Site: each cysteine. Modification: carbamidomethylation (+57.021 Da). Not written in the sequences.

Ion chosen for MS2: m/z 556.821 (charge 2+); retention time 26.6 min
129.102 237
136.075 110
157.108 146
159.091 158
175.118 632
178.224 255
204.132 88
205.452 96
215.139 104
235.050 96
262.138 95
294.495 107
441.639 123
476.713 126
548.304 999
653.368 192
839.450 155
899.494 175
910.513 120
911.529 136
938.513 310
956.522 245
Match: RGPTLQWVR
Confidence: 99%
Modifications: none
Theoretical neutral mass: 1111.6251 Da
Matched intensity: 69%
Cleavages seen: 5 of 8
Protein's organism: Mycolicibacterium smegmatis
Peak identities: 157.108 y1-18, 159.091 imm W, 175.118 y1, 215.139 internal TL, 548.304 precursor-17(2+), 653.368 b6, 839.450 b7, 899.494 y7, 910.513 a8, 938.513 b8, 956.522 y8

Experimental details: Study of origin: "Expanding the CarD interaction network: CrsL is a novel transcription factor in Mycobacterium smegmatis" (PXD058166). The sample originates from Mycolicibacterium smegmatis. Sample details: material: cells; genotype: CarD-FLAG; treatment: anhydrotetracycline induction; dose: 1 ng/mL anhydrotetracycline; time: stationary phase (24 h); medium: Middlebrook 7H9 with 0.2% glycerol and 0.05% Tween 80; extract: anti-FLAG immunoprecipitation eluate. For digestion, trypsin was used. Mass spectrometer: Orbitrap Fusion Lumos. Fragmentation method: HCD.